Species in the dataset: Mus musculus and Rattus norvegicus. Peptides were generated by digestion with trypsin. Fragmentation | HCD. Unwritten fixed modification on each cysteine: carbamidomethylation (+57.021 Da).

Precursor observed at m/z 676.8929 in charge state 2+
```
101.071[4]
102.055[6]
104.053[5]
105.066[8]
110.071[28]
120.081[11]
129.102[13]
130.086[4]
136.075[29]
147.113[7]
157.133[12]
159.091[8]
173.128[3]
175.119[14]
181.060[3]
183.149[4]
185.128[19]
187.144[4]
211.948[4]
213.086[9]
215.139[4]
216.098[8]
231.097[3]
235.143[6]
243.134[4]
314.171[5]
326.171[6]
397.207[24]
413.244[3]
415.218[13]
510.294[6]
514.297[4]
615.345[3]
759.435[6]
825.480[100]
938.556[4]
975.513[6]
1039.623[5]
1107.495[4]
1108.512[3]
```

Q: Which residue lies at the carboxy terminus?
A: R, that is, arginine.

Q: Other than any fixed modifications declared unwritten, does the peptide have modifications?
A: No, there is none to report.

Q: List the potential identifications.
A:
1) ALETIPITPIER | firm, 99%

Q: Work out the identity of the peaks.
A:
- 175.119: y1 +R
- 514.297: y4 +PIE
- 615.345: y5 +T
- 825.480: y7 +PI
- 413.244: y7^2
- 938.556: y8 +I
- 185.128: b2 +AL
- 314.171: b3 +E
- 415.218: b4 +T
- 397.207: b4-H2O
- 510.294: b5-H2O
- 157.133: a2
- 187.144: int TI-CO
- 213.086: int ET-H2O
- 215.139: int TI
- 231.097: int ET
- 243.134: int LE
- 102.055: immonium E

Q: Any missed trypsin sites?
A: Count: 0.